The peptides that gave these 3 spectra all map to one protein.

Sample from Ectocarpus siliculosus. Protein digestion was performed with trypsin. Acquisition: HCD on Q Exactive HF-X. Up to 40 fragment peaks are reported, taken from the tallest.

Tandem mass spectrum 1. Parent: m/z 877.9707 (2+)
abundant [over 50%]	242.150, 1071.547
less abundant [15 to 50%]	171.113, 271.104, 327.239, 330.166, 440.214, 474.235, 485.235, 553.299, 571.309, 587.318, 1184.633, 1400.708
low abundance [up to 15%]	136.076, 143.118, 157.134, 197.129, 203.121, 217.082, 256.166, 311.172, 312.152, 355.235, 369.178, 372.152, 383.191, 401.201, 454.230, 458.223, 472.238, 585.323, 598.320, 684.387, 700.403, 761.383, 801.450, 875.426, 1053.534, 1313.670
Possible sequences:
  VAALSELPVNYILTHD | 0.99
Annotated peaks:
- y2, 271.104
- y3, 372.152
- y4, 485.235
- y5, 598.320
- y6, 761.383
- y7, 875.426
- y9, 1071.547
- y10, 1184.633
- y11, 1313.670
- y12, 1400.708
- b2, 171.113
- b3, 242.150
- b4, 355.235
- b6, 571.309
- b7, 684.387
- y9-H2O, 1053.534
- b6-H2O, 553.299
- a2, 143.118
- a4, 327.239
- internal PV, 197.129
- internal SE, 217.082
- internal AAL, 256.166
- internal PVN, 311.172
- internal LSE, 330.166
- internal ALSE, 401.201
- internal PVNY, 474.235
- internal PVNYI, 587.318
- internal PVNYIL, 700.403
- imm. Y, 136.076

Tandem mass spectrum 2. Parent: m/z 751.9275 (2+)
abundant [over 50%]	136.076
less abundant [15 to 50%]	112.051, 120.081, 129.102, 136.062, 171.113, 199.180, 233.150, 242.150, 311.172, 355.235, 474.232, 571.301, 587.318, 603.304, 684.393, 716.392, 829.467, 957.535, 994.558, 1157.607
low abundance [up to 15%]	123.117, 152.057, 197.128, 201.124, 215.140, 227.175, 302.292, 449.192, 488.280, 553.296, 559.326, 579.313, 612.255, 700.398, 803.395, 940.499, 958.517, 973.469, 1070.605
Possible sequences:
  VAALSELPVNYILT | 0.99
Annotated peaks:
- y2, 233.150
- b2, 171.113
- b3, 242.150
- b4, 355.235
- b7, 684.393
- b10, 994.558
- y2-H2O, 215.140
- b6-H2O, 553.296
- internal PV, 197.128
- internal IL-CO, 199.180
- internal LS, 201.124
- internal IL, 227.175
- internal PVN, 311.172
- internal PVNY, 474.232
- internal PVNYI, 587.318
- internal PVNYIL, 700.398
- imm. Y, 136.076

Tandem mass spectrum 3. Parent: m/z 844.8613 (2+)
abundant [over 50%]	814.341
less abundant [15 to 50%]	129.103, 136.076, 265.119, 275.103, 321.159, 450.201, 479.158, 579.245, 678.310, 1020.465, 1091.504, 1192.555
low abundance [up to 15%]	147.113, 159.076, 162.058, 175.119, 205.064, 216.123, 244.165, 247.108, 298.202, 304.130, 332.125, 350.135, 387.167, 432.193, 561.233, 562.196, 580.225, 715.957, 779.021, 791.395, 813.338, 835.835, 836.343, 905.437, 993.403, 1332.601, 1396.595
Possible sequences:
  EYGM(ox)TADNLVEEC(pam)K | 0.90
Annotated peaks:
- y1, 147.113
- y2, 321.159
- y3, 450.201
- y4, 579.245
- y5, 678.310
- y6, 791.395
- y7, 905.437
- y8, 1020.465
- y9, 1091.504
- y10, 1192.555
- y12, 1396.595
- b3, 350.135
- y1-H2O, 129.103
- y2-NH3, 304.130
- y3-H2O, 432.193
- y4-H2O, 561.233
- y12-CH4SO, 1332.601
- b2-H2O, 275.103
- b3-H2O, 332.125
- b4-H2O, 479.158
- b9-H2O, 993.403
- a2, 265.119
- p-NH3++, 836.343
- internal GM(ox), 205.064
- imm. Y, 136.076

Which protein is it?
transketolase (Esi_0002_0327, D7FQF5).

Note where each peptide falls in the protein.
VAALSELPVNYILT (514-527), VAALSELPVNYILTHD (514-529), EYGMTADNLVEECK (713-726).

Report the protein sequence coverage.
Covered: 30 of 729 residues = 4%.